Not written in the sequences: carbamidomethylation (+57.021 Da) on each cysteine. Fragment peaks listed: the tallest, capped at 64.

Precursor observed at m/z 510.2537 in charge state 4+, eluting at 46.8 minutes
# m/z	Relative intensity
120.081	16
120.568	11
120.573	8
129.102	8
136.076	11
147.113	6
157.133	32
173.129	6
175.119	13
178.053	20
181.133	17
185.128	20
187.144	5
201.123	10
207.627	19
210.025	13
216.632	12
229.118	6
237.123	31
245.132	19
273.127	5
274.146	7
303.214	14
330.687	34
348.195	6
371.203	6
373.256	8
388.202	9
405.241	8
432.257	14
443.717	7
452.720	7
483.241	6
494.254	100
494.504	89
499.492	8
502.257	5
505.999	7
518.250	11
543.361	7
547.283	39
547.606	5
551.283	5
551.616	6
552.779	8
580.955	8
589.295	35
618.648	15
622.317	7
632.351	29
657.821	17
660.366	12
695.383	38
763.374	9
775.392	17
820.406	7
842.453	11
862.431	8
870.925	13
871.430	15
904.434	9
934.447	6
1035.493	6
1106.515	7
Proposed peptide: (+42.01)-MVNYREVTVEDLDEKR
Est. probability: 0.80
Competing matches: something unlisted (0.20)
Precursor neutral mass: 2036.986 Da
What each peak is: immonium Y at 136.076 | y1 at 175.119 | y3-H2O(2+) at 207.627 | y3(2+) at 216.632 | a2 at 245.132 | b2 at 273.127 | y4(2+) at 274.146 | y2 at 303.214 | y5(2+) at 330.687 | y6(2+) at 388.202 | y3 at 432.257 | y7-H2O(2+) at 443.717 | y7(2+) at 452.720 | y8(2+) at 502.257 | p-NH3(4+) at 505.999 | b8(2+) at 518.250 | y4 at 547.283 | y13(3+) at 551.283 | y13(3+) 13C at 551.616 | y9(2+) at 552.779 | y14(3+) at 589.295 | y15(3+) at 622.317 | y5 at 660.366 | y6 at 775.392 | y7 at 904.434 | b7 at 934.447 | b8 at 1035.493

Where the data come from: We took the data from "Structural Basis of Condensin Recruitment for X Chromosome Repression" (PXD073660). Material from Caenorhabditis elegans was analysed. Sample conditions: treatment: BS3 cross-linking; dose: 0.5 mM BS3; extract: in-gel trypsin digest of cross-linked bands. The protease used was trypsin. Acquired on Orbitrap Ascend.